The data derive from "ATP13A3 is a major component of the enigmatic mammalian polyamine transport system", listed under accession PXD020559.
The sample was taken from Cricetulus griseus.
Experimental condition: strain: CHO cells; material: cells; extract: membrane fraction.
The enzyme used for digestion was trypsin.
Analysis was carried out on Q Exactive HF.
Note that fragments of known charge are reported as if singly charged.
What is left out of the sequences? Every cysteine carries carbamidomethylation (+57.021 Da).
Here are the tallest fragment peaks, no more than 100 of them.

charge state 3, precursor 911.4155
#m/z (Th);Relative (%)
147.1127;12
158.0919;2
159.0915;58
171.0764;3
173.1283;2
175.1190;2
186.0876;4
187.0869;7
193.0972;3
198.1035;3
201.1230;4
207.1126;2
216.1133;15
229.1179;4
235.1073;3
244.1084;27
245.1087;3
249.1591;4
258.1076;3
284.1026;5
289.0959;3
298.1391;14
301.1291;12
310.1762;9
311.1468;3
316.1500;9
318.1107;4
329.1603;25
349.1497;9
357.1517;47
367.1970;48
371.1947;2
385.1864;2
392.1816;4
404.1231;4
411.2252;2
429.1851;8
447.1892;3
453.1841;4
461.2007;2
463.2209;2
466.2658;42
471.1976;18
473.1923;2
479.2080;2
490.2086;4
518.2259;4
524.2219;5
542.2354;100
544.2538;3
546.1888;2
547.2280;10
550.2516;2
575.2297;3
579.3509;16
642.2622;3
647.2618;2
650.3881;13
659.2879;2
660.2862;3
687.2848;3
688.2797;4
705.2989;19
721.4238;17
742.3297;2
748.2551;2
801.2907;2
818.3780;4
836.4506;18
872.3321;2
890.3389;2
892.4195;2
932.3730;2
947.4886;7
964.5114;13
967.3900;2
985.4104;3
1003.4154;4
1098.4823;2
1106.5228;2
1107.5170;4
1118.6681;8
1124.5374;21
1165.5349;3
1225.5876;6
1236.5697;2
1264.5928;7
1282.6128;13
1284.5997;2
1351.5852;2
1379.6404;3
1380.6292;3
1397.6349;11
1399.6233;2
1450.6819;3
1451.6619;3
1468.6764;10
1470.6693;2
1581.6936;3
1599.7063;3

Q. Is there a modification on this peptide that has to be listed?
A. Yes: acetylation on the N-terminus.

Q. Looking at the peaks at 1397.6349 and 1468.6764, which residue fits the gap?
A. For a gap of 71.0415, the match is alanine (A), with residue mass 71.0371.

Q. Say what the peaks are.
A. {"147.1127": "y1", "310.1762": "y2", "367.1970": "y3", "466.2658": "y4", "579.3509": "y5", "650.3881": "y6", "721.4238": "y7", "836.4506": "y8", "964.5114": "y9", "1124.5374": "y10", "1225.5876": "y11", "1282.6128": "y12", "1397.6349": "y13", "1468.6764": "y14", "1599.7063": "y15", "171.0764": "b2", "357.1517": "b3", "471.1976": "b4", "542.2354": "b5", "705.2989": "b6", "818.3780": "b7", "947.4886": "y9-NH3", "1106.5228": "y10-H2O", "1107.5170": "y10-NH3", "1264.5928": "y12-H2O", "1581.6936": "y15-H2O", "453.1841": "b4-H2O", "524.2219": "b5-H2O", "687.2848": "b6-H2O", "1003.4154": "b9-NH3", "329.1603": "a3", "158.0919": "int NA-CO", "173.1283": "int SL-CO", "186.0876": "int NA", "201.1230": "int SL", "207.1126": "int AY-CO", "216.1133": "int GW-CO", "229.1179": "int ID", "235.1073": "int AY", "244.1084": "int GW", "258.1076": "int DAA", "289.0959": "int CQ", "298.1391": "int IDS-H2O", "301.1291": "int WN", "316.1500": "int IDS", "318.1107": "int MAD", "349.1497": "int NAY", "371.1947": "int DAAI", "392.1816": "int YID", "404.1231": "int CQD", "429.1851": "int GWNA", "447.1892": "int DSLM", "463.2209": "int AYID", "159.0915": "imm. W"}

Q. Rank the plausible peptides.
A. [Acetyl]-AGWNAYIDSLMADGTCQDAAIVGYK (99%)

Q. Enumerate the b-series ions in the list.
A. b2, b3, b4, b5, b6 and b7.

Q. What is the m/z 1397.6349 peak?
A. Ion: y13. m/z: 1397.6349. Corresponds to the last 13 residues (DGTCQDAAIVGYK), charge 1+.

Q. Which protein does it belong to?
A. Profilin (Pfn1, A0A3L7GNI5), residues 2 to 26.